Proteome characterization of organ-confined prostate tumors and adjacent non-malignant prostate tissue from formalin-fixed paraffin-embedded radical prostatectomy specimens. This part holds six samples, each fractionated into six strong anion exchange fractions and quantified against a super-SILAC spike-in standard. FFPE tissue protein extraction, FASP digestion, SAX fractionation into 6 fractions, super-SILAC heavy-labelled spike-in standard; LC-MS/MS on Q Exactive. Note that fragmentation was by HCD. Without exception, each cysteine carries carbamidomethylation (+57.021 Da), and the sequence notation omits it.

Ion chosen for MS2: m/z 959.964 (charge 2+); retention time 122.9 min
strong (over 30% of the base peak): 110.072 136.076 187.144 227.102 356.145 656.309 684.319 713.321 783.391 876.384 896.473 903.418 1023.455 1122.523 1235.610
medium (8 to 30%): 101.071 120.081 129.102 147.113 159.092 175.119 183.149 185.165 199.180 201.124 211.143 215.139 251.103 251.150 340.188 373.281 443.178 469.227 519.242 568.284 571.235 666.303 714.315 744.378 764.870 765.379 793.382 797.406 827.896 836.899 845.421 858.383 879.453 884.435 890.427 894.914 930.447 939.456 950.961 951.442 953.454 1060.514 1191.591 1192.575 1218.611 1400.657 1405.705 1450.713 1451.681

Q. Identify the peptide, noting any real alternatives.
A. IPEESQLVFYGHQGSID [0.99]

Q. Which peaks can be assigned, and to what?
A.
imm. Q: 101.071
imm. H: 110.072
imm. F: 120.081
imm. Y: 136.076
a(2): 183.149
SI internal: 201.124
b(2): 211.143
PE internal: 227.102
b(3): 340.188
PEE internal: 356.145
PEES internal: 443.178
b(4): 469.227
y(5): 519.242
PEESQ internal: 571.235
y(6): 656.309
b(6)-18: 666.303
b(6): 684.319
y(7): 713.321
b(13)^2: 764.870
b(14)^2: 793.382
b(7): 797.406
b(15)-18^2: 827.896
b(15)^2: 836.899
y(8)-18: 858.383
y(8): 876.384
b(8)-17: 879.453
b(16)-18^2: 884.435
y(16)-17^2: 894.914
b(8): 896.473
y(16)^2: 903.418
precursor-18^2: 950.961
precursor-17^2: 951.442
y(9): 1023.455
y(10): 1122.523
y(11): 1235.610
b(12): 1400.657
y(13): 1450.713

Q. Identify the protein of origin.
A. U3 small nucleolar RNA-interacting protein 2 (RRP9, O43818), residues 312 to 328.

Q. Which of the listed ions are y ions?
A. y5, y6, y7, y8, y9, y10, y11, y13 and y16.

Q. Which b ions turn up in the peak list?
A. b2, b3, b4, b6, b7, b8, b12, b13, b14 and b15.